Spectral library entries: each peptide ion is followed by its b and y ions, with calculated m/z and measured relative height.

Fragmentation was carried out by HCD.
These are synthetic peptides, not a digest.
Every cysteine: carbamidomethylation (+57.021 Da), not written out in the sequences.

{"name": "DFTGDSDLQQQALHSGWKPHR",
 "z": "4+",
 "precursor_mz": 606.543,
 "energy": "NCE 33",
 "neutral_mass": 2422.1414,
 "peaks": [[175.1190,48,"y1"],[263.1026,63,"b2"],[312.1779,6,"y2"],[364.1503,16,"b3"],[409.2306,100,"y3"],[434.2328,14,"y7++"],[482.2567,5,"y12+++"],[502.7623,40,"y8++"],[537.3256,19,"y4"],[559.3043,29,"y9++"],[562.6376,3,"y14+++"],[594.8229,45,"y10++"],[600.9799,6,"y15+++"],[658.8522,37,"y11++"],[687.3401,15,"y18+++"],[721.0226,8,"y19+++"],[722.8815,70,"y12++"],[780.4264,38,"y6"],[786.9108,58,"y13++"],[843.4528,42,"y14++"],[867.4584,55,"y7"],[900.9662,19,"y15++"],[944.4822,36,"y16++"],[1001.9957,14,"y17++"],[1004.5173,40,"y8"],[1030.5065,12,"y18++"],[1117.6013,13,"y9"],[1188.6384,9,"y10"],[1316.6970,7,"y11"]]}

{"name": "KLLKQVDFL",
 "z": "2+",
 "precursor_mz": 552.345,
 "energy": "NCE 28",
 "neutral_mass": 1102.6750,
 "peaks": [[132.1019,35,"y1"],[242.1863,28,"b2"],[279.1703,100,"y2"],[306.2156,1,"b5++"],[355.2704,39,"b3"],[355.7498,4,"b6++"],[394.1973,8,"y3"],[413.2633,59,"b7++"],[483.3653,18,"b4"],[486.7975,76,"b8++"],[488.2973,1,"y8++"],[493.2657,3,"y4"],[611.4239,11,"b5"],[621.3243,8,"y5"],[710.4923,29,"b6"],[749.4192,21,"y6"],[825.5193,63,"b7"],[862.5033,45,"y7"],[972.5877,28,"b8"],[975.5873,30,"y8"]]}

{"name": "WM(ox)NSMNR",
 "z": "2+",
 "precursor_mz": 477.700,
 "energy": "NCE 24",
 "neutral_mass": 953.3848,
 "peaks": [[175.1190,7,"y1"],[289.1619,7,"y2"],[334.1220,23,"b2"],[384.6600,3,"y6++"],[420.2024,12,"y3"],[448.1649,3,"b3"],[507.2344,17,"y4"],[621.2773,100,"y5"],[768.3127,50,"y6"]]}

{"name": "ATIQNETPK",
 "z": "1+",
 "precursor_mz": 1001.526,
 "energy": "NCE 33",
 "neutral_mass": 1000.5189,
 "peaks": [[173.0921,12,"b2"],[244.1656,100,"y2"],[286.1761,8,"b3"],[345.2133,68,"y3"],[414.2347,29,"b4"],[474.2558,26,"y4"],[528.2776,22,"b5"],[588.2988,62,"y5"],[657.3203,67,"b6"],[716.3574,38,"y6"],[758.3679,35,"b7"],[829.4414,24,"y7"]]}

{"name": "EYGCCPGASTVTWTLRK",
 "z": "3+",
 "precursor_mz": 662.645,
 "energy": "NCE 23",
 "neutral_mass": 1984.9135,
 "peaks": [[147.1128,1,"y1"],[293.1132,4,"b2"],[352.2161,1,"y5++"],[402.7400,1,"y6++"],[510.1653,2,"b4"],[517.3456,1,"y4"],[581.8326,2,"y10++"],[610.3433,4,"y11++"],[658.8697,100,"y12++"],[703.4250,2,"y5"],[738.8850,54,"y13++"],[804.4727,3,"y6"],[818.9003,8,"y14++"],[847.4111,39,"y15++"]]}

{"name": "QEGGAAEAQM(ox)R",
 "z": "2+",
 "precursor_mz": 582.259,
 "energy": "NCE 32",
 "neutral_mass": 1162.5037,
 "peaks": [[175.1190,38,"y1"],[258.1085,17,"b2"],[521.2501,58,"y4"],[650.2927,75,"y5"],[721.3298,77,"y6"],[792.3669,17,"y7"],[849.3883,10,"y8"],[906.4098,100,"y9"]]}